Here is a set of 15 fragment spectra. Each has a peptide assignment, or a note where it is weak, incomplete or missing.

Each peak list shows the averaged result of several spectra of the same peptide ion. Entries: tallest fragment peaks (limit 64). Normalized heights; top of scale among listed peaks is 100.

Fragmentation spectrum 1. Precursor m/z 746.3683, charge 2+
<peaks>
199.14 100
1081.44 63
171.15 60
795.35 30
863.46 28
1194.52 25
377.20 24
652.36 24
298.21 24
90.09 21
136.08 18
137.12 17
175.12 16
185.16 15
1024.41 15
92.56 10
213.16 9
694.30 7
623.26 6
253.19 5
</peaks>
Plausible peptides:
- VVVLGGGDTAMDCVR | secure, 99%
Interpreted peaks:
| m/z | ion |
|---|---|
| 175.12 | y1 |
| 377.20 | y3 |
| 623.26 | y5 |
| 694.30 | y6 |
| 795.35 | y7 |
| 1024.41 | y10 |
| 1081.44 | y11 |
| 1194.52 | y12 |
| 199.14 | b2 |
| 298.21 | b3 |
| 171.15 | a2 |
| 185.16 | internal VL-CO |
| 213.16 | internal VL |

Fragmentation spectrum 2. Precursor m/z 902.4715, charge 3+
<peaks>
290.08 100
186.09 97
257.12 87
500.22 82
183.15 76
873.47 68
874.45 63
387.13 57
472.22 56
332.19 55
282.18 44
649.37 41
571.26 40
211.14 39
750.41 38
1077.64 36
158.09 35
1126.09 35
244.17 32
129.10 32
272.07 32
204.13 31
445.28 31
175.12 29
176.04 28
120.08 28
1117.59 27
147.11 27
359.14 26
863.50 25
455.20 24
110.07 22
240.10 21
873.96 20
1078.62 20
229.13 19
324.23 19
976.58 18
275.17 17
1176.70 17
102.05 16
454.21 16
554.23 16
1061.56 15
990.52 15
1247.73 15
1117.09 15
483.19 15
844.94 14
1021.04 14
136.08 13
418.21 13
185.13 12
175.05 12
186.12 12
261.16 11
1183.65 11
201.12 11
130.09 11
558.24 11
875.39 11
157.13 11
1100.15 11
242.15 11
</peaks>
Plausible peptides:
- AVC(cam)AVVNGESM(ox)NPIAVTLLTGFLGAGK | probable, 90%
Interpreted peaks:
| m/z | ion |
|---|---|
| 147.11 | y1 |
| 204.13 | y2 |
| 275.17 | y3 |
| 332.19 | y4 |
| 445.28 | y5 |
| 649.37 | y7 |
| 750.41 | y8 |
| 863.50 | y9 |
| 976.58 | y10 |
| 1077.64 | y11 |
| 1176.70 | y12 |
| 1247.73 | y13 |
| 129.10 | y1-H2O |
| 130.09 | y1-NH3 |
| 186.12 | y2-H2O |
| 186.09 | internal GAG |
| 242.15 | internal LGA |
| 282.18 | internal PIA |
| 359.14 | internal M(ox)NP |
| 472.22 | internal M(ox)NPI |
| 102.05 | immonium E |
| 120.08 | immonium F |

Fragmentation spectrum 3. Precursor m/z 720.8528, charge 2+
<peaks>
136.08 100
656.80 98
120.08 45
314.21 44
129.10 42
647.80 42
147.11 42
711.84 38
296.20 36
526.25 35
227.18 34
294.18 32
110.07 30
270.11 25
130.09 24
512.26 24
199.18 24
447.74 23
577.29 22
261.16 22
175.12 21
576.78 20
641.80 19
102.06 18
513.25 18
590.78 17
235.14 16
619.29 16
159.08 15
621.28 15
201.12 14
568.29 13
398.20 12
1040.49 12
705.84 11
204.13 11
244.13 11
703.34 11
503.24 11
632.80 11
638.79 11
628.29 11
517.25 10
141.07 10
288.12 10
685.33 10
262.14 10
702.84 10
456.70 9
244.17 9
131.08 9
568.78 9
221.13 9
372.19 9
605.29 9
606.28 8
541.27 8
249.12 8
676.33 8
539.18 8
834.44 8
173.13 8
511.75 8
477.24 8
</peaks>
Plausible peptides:
- ASEISALIVEEGGK with a potassium ion in place of a proton (+37.956 Da); the site is not settled | secure, 99%
Interpreted peaks:
| m/z | ion |
|---|---|
| 147.11 | y1 |
| 204.13 | y2 |
| 261.16 | y3 |
| 477.24 | y9++ |
| 1040.49 | y10 |
| 577.29 | y11++ |
| 641.80 | y12++ |
| 685.33 | y13++ |
| 159.08 | b2 |
| 288.12 | b3 |
| 129.10 | y1-H2O |
| 130.09 | y1-NH3 |
| 244.13 | y3-NH3 |
| 372.19 | y4-H2O |
| 539.18 | y5-H2O |
| 511.75 | y10-H2O++ |
| 512.26 | y10-NH3++ |
| 568.29 | y11-H2O++ |
| 568.78 | y11-NH3++ |
| 632.80 | y12-H2O++ |
| 676.33 | y13-H2O++ |
| 141.07 | b2-H2O |
| 270.11 | b3-H2O |
| 541.27 | b6-H2O |
| 131.08 | a2 |
| 711.84 | prec-H2O++ |
| 102.06 | immonium E |

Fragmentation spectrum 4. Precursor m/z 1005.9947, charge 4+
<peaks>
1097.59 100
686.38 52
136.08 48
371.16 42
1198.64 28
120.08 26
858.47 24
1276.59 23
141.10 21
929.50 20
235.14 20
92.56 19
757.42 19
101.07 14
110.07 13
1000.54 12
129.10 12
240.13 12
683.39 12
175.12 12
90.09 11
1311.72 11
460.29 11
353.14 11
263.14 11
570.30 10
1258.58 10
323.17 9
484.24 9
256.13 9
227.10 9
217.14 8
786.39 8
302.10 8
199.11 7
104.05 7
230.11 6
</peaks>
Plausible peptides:
- YVIGHLCSSSTQPASDIYEDEGILMITPAATAPELTAR | probable, 90%
Interpreted peaks:
| m/z | ion |
|---|---|
| 175.12 | y1 |
| 460.29 | y4 |
| 686.38 | y6 |
| 757.42 | y7 |
| 858.47 | y8 |
| 929.50 | y9 |
| 1000.54 | y10 |
| 1097.59 | y11 |
| 1198.64 | y12 |
| 1311.72 | y13 |
| 263.14 | b2 |
| 570.30 | b5 |
| 683.39 | b6 |
| 786.39 | b7 |
| 1276.59 | b12 |
| 1258.58 | b12-H2O |
| 235.14 | a2 |
| 199.11 | internal TP |
| 227.10 | internal PE |
| 230.11 | internal TQ |
| 240.13 | internal PAA |
| 256.13 | internal PAS |
| 302.10 | internal DEG |
| 371.16 | internal PASD |
| 484.24 | internal PASDI |
| 101.07 | immonium Q |
| 104.05 | immonium M |
| 110.07 | immonium H |
| 136.08 | immonium Y |

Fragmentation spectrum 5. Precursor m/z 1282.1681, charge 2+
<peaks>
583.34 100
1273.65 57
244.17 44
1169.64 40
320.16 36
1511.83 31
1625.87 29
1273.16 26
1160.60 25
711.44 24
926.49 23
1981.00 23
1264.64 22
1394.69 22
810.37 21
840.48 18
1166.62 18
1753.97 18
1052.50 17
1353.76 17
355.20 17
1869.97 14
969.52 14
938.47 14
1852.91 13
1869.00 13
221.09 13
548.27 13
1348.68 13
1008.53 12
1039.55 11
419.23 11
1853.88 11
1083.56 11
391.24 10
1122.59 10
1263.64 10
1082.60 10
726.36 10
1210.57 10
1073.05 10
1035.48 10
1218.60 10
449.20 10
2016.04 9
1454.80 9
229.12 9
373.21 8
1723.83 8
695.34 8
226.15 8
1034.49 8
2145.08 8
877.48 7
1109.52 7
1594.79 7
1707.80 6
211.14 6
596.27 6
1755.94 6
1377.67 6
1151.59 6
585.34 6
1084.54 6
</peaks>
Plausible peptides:
- YGVVEFDKNGTAISLEEKPLEPK | secure, 99%
Interpreted peaks:
| m/z | ion |
|---|---|
| 244.17 | y2 |
| 373.21 | y3 |
| 583.34 | y5 |
| 711.44 | y6 |
| 840.48 | y7 |
| 969.52 | y8 |
| 1082.60 | y9 |
| 1169.64 | y10 |
| 1353.76 | y12 |
| 1454.80 | y13 |
| 1511.83 | y14 |
| 1625.87 | y15 |
| 1753.97 | y16 |
| 877.48 | y16++ |
| 1869.00 | y17 |
| 1008.53 | y18++ |
| 1073.05 | y19++ |
| 1122.59 | y20++ |
| 221.09 | b2 |
| 320.16 | b3 |
| 419.23 | b4 |
| 548.27 | b5 |
| 695.34 | b6 |
| 810.37 | b7 |
| 938.47 | b8 |
| 1052.50 | b9 |
| 1109.52 | b10 |
| 1210.57 | b11 |
| 1394.69 | b13 |
| 1594.79 | b15 |
| 1723.83 | b16 |
| 1981.00 | b18 |
| 1160.60 | b21++ |
| 226.15 | y2-H2O |
| 355.20 | y3-H2O |
| 926.49 | y17-NH3++ |
| 1034.49 | b9-H2O |
| 1035.48 | b9-NH3 |
| 1377.67 | b13-NH3 |
| 391.24 | a4 |
| 1273.16 | prec-H2O++ |
| 1273.65 | prec-NH3++ |
| 211.14 | internal PL |
| 229.12 | internal VE |

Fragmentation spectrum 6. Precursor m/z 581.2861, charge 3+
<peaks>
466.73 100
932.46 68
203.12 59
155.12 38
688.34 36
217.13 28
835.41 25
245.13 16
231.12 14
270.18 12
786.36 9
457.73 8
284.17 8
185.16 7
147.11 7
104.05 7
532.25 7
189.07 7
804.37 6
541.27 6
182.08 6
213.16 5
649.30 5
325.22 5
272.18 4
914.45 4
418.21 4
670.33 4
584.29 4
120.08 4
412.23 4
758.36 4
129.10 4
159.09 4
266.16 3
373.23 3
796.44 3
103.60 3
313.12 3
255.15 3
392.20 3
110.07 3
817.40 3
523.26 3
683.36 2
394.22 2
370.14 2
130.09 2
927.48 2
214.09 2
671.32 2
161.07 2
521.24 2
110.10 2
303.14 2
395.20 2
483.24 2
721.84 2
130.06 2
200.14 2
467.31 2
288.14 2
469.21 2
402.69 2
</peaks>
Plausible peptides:
- WLSQDNAMLVTHNGR | probable, 90%
Interpreted peaks:
| m/z | ion |
|---|---|
| 483.24 | y4 |
| 584.29 | y5 |
| 683.36 | y6 |
| 796.44 | y7 |
| 927.48 | y8 |
| 721.84 | y13++ |
| 272.18 | a2 |
| 104.05 | immonium M |
| 110.07 | immonium H |
| 159.09 | immonium W |

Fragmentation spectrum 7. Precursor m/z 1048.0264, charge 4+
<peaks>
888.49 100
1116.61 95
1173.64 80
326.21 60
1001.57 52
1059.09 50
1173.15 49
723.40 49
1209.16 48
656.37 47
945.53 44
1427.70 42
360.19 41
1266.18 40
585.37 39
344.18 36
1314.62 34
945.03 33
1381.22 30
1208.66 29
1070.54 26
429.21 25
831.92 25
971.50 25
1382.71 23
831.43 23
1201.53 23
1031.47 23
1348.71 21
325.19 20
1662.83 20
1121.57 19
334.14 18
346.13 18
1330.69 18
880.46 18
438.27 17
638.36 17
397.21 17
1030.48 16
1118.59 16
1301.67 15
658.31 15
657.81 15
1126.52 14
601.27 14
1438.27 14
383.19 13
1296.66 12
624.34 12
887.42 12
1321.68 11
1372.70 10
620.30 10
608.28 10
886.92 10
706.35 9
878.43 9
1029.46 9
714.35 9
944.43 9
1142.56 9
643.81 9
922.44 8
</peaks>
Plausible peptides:
- VWSGN(deam)ERDQELLTEDALDDLIPSFLLTGQQTPAFGRR | uncertain, 60%
- VWSGNERDQ(deam)ELLTEDALDDLIPSFLLTGQQTPAFGRR | outside chance, 10%
- VWSGNERDQELLTEDALDDLIPSFLLTGQQ(deam)TPAFGRR | outside chance, 10%
- VWSGNERDQELLTEDALDDLIPSFLLTGQ(deam)QTPAFGRR | outside chance, 10%
The fragments leave the site open.
Interpreted peaks for the first candidate:
| m/z | ion |
|---|---|
| 888.49 | y16++ |
| 945.03 | y17++ |
| 1001.57 | y18++ |
| 1059.09 | y19++ |
| 1116.61 | y20++ |
| 1173.15 | y21++ |
| 1208.66 | y22++ |
| 1266.18 | y23++ |
| 1330.69 | y24++ |
| 1381.22 | y25++ |
| 658.31 | b11++ |
| 887.42 | b15++ |
| 831.43 | y15-NH3++ |
| 1321.68 | y24-H2O++ |
| 1372.70 | y25-NH3++ |
| 706.35 | b12-NH3++ |
| 344.18 | internal LTE |
| 346.13 | internal TED |
| 831.92 | y15-NH3++ 13C |
| 945.53 | y17++ 13C |
| 1173.64 | y21++ 13C |
| 1209.16 | y22++ 13C |

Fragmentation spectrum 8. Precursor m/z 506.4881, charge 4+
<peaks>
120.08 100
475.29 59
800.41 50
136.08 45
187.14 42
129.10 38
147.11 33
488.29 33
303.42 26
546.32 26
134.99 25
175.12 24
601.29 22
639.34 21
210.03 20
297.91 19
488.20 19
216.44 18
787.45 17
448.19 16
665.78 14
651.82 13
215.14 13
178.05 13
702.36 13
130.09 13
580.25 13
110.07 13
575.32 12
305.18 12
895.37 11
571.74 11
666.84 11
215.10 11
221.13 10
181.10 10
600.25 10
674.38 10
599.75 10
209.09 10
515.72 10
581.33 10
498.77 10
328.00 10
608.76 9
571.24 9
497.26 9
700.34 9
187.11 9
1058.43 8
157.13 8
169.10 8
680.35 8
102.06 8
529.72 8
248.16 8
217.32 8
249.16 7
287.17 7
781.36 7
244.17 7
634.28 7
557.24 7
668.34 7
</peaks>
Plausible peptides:
- YIHHDNDYTGNFAGLGTK | secure, 99%
Interpreted peaks:
| m/z | ion |
|---|---|
| 147.11 | y1 |
| 248.16 | y2 |
| 305.18 | y3 |
| 475.29 | y5 |
| 546.32 | y6 |
| 895.37 | b7 |
| 448.19 | b7++ |
| 1058.43 | b8 |
| 529.72 | b8++ |
| 580.25 | b9++ |
| 608.76 | b10++ |
| 665.78 | b11++ |
| 129.10 | y1-H2O |
| 130.09 | y1-NH3 |
| 287.17 | y3-H2O |
| 571.24 | b9-H2O++ |
| 571.74 | b9-NH3++ |
| 599.75 | b10-H2O++ |
| 249.16 | a2 |
| 110.07 | immonium H |
| 120.08 | immonium F |
| 136.08 | immonium Y |
| 600.25 | b10-H2O++ 13C |

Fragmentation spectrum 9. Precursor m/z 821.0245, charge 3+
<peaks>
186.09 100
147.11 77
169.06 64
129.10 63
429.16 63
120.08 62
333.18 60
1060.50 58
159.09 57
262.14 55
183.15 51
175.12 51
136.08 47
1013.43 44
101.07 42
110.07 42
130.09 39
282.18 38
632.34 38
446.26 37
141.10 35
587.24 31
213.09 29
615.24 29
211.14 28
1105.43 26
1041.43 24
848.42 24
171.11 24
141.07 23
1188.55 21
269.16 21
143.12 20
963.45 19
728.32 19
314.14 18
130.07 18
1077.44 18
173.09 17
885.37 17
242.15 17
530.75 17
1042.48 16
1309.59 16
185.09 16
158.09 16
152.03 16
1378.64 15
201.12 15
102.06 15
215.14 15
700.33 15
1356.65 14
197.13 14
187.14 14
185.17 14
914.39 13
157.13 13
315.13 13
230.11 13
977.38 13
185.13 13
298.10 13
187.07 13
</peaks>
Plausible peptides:
- GQEGM(ox)TFSTQPAGAPDTDWLADK and a sodium ion in place of a proton (+21.982 Da), position not fixed by the fragments | secure, 99%
Interpreted peaks:
| m/z | ion |
|---|---|
| 147.11 | y1 |
| 262.14 | y2 |
| 333.18 | y3 |
| 446.26 | y4 |
| 632.34 | y5 |
| 848.42 | y7 |
| 963.45 | y8 |
| 1060.50 | y9 |
| 530.75 | y9++ |
| 1188.55 | y11 |
| 1356.65 | y13 |
| 186.09 | b2 |
| 1105.43 | b10 |
| 129.10 | y1-H2O |
| 130.09 | y1-NH3 |
| 1042.48 | y9-H2O |
| 169.06 | b2-NH3 |
| 1041.43 | b10-CH4SO |
| 158.09 | a2 |
| 1077.44 | a10 |
| 157.13 | internal LA-CO |
| 185.09 | internal PD-CO |
| 185.13 | internal LA |
| 187.07 | internal AD |
| 213.09 | internal PD |
| 230.11 | internal TQ |
| 314.14 | internal PDT |
| 429.16 | internal PDTD |
| 615.24 | internal PDTDW |
| 728.32 | internal PDTDWL |
| 101.07 | immonium Q |
| 120.08 | immonium F |
| 159.09 | immonium W |

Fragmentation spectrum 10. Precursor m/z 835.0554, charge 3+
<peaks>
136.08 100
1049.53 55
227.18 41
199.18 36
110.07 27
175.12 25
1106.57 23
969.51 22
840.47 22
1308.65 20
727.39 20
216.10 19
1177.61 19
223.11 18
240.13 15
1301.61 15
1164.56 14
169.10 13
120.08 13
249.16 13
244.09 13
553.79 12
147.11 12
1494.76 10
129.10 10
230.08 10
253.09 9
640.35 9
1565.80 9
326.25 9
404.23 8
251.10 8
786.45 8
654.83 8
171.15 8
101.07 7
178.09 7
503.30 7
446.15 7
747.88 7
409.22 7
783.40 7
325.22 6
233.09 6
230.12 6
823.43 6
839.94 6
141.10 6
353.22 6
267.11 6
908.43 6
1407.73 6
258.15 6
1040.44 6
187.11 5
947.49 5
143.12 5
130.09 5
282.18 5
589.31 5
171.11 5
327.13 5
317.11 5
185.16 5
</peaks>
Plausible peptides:
- YSDN(deam)ESQLASVMAHEISHVTQR | secure, 98%
Interpreted peaks:
| m/z | ion |
|---|---|
| 175.12 | y1 |
| 404.23 | y3 |
| 503.30 | y4 |
| 640.35 | y5 |
| 727.39 | y6 |
| 840.47 | y7 |
| 969.51 | y8 |
| 1106.57 | y9 |
| 553.79 | y9++ |
| 1177.61 | y10 |
| 589.31 | y10++ |
| 1308.65 | y11 |
| 654.83 | y11++ |
| 1407.73 | y12 |
| 1494.76 | y13 |
| 747.88 | y13++ |
| 1565.80 | y14 |
| 783.40 | y14++ |
| 839.94 | y15++ |
| 947.49 | y17++ |
| 251.10 | b2 |
| 233.09 | b2-H2O |
| 223.11 | a2 |
| 169.10 | internal SV-H2O |
| 187.11 | internal SV |
| 216.10 | internal SQ |
| 230.12 | internal TQ |
| 240.13 | internal ASV-H2O |
| 258.15 | internal ASV |
| 267.11 | internal HE |
| 101.07 | immonium Q |
| 110.07 | immonium H |
| 136.08 | immonium Y |

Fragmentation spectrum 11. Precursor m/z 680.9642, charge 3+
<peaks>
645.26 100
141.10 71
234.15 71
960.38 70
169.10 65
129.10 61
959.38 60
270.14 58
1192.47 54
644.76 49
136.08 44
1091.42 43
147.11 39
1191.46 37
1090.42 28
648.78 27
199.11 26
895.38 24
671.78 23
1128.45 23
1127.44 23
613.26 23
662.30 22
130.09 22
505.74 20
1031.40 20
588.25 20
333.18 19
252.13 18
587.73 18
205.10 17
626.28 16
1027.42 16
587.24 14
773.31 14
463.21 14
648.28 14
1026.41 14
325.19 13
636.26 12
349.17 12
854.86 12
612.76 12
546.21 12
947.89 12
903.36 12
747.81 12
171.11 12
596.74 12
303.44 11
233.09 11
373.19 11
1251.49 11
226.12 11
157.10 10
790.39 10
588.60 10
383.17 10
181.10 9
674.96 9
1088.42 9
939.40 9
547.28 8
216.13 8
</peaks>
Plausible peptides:
- YDSYRGSSDGYKDVDADK | probable, 90%
Interpreted peaks:
| m/z | ion |
|---|---|
| 147.11 | y1 |
| 333.18 | y3 |
| 547.28 | y5 |
| 662.30 | y6 |
| 790.39 | y7 |
| 505.74 | y9++ |
| 939.40 | y17++ |
| 1031.40 | b9 |
| 1088.42 | b10 |
| 1251.49 | b11 |
| 747.81 | b13++ |
| 854.86 | b15++ |
| 947.89 | b17++ |
| 129.10 | y1-H2O |
| 130.09 | y1-NH3 |
| 645.26 | y6-NH3 |
| 674.96 | prec-H2O+++ |
| 136.08 | immonium Y |

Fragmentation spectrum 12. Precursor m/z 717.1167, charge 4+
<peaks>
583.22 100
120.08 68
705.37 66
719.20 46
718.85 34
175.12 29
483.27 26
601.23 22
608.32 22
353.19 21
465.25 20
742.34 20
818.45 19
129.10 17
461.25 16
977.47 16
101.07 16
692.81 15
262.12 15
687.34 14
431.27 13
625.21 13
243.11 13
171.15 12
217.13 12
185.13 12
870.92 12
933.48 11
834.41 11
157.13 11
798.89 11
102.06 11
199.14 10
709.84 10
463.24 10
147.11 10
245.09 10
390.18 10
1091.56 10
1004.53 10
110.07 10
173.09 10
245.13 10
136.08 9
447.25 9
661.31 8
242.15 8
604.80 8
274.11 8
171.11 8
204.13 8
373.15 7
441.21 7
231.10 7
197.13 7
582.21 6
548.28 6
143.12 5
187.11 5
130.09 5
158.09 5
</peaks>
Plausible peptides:
- FNQLATEIDNTVVLCISADLPFAQSR | probable, 90%
Interpreted peaks:
| m/z | ion |
|---|---|
| 175.12 | y1 |
| 461.25 | y4 |
| 608.32 | y5 |
| 705.37 | y6 |
| 353.19 | y6++ |
| 818.45 | y7 |
| 933.48 | y8 |
| 1004.53 | y9 |
| 1091.56 | y10 |
| 262.12 | b2 |
| 390.18 | b3 |
| 158.09 | y1-NH3 |
| 245.13 | y2-NH3 |
| 245.09 | b2-NH3 |
| 373.15 | b3-NH3 |
| 274.11 | internal SAD |
| 101.07 | immonium Q |
| 102.06 | immonium E |
| 120.08 | immonium F |

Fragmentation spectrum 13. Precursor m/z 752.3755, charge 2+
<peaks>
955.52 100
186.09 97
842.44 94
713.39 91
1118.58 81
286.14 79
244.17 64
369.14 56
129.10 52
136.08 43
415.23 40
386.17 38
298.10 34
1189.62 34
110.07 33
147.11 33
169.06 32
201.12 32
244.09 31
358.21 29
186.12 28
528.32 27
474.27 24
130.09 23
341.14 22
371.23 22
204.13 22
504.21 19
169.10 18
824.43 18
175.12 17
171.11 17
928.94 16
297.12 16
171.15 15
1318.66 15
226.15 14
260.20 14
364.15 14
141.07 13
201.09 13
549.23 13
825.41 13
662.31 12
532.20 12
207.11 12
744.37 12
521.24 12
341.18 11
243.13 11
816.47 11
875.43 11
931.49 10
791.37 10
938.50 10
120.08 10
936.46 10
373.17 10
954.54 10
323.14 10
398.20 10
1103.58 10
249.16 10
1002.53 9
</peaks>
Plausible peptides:
- ANEAYLQ(deam)GQLGNPK | probable, 95%
Interpreted peaks:
| m/z | ion |
|---|---|
| 147.11 | y1 |
| 244.17 | y2 |
| 358.21 | y3 |
| 415.23 | y4 |
| 528.32 | y5 |
| 713.39 | y7 |
| 842.44 | y8 |
| 955.52 | y9 |
| 1118.58 | y10 |
| 1189.62 | y11 |
| 1318.66 | y12 |
| 186.09 | b2 |
| 386.17 | b4 |
| 549.23 | b5 |
| 662.31 | b6 |
| 129.10 | y1-H2O |
| 130.09 | y1-NH3 |
| 226.15 | y2-H2O |
| 341.18 | y3-NH3 |
| 398.20 | y4-NH3 |
| 825.41 | y8-NH3 |
| 938.50 | y9-NH3 |
| 169.06 | b2-NH3 |
| 297.12 | b3-H2O |
| 298.10 | b3-NH3 |
| 369.14 | b4-NH3 |
| 532.20 | b5-NH3 |
| 521.24 | a5 |
| 171.11 | internal LG |
| 201.09 | internal EA |
| 243.13 | internal LQ(deam) |
| 244.09 | internal NE |
| 364.15 | internal EAY |
| 136.08 | immonium Y |

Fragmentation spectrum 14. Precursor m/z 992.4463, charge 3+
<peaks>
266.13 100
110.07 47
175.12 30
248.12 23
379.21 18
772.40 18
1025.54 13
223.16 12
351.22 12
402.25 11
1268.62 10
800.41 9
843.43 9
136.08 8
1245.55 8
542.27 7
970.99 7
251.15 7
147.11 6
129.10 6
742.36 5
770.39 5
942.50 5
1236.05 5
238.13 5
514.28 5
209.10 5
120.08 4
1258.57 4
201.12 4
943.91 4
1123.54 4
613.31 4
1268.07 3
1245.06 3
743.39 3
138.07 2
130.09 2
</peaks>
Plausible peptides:
- GAHIYAEIVGYGATSDGADM(ox)VAPSGEGAVR + a potassium ion in place of a proton (+37.956 Da) (site open) | probable, 90%
Interpreted peaks:
| m/z | ion |
|---|---|
| 175.12 | y1 |
| 402.25 | y4 |
| 772.40 | y8 |
| 843.43 | y9 |
| 942.50 | y10 |
| 266.13 | b3 |
| 379.21 | b4 |
| 542.27 | b5 |
| 613.31 | b6 |
| 742.36 | b7 |
| 943.91 | b19++ |
| 1025.54 | y11-CH4SO |
| 1268.62 | y14-CH4SO |
| 248.12 | b3-H2O |
| 238.13 | a3 |
| 351.22 | a4 |
| 514.28 | a5 |
| 209.10 | internal AH |
| 223.16 | internal HI-CO |
| 251.15 | internal HI |
| 110.07 | immonium H |
| 136.08 | immonium Y |

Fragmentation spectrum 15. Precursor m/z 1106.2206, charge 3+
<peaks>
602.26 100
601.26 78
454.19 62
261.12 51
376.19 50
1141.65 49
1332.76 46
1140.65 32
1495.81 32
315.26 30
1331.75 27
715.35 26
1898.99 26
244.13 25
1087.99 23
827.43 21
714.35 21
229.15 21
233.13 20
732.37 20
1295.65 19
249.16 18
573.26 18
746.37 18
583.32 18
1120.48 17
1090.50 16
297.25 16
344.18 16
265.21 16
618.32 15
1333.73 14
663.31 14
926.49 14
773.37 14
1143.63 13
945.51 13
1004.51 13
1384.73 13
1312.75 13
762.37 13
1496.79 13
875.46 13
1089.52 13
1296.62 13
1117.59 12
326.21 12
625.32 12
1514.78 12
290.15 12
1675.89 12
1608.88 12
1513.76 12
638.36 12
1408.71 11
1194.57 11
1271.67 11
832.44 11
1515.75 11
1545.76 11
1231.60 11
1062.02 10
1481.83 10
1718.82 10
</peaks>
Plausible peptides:
- YIEASAAQEAVDELLSLENEPVLVN(deam)GWIDK | uncertain, 55%
- something else | uncertain, 45%
Interpreted peaks:
| m/z | ion |
|---|---|
| 618.32 | y5 |
| 832.44 | y7 |
| 945.51 | y8 |
| 1141.65 | y10 |
| 1384.73 | y12 |
| 1513.76 | y13 |
| 244.13 | y2-H2O |
| 715.35 | y6-H2O |
| 1495.81 | y13-H2O |
| 1496.79 | y13-NH3 |
| 1608.88 | y14-H2O |
| 1231.60 | b12-NH3 |
| 249.16 | a2 |
| 1514.78 | y13 13C |

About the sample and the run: Taxonomy: Escherichia coli. Fragmentation used: HCD.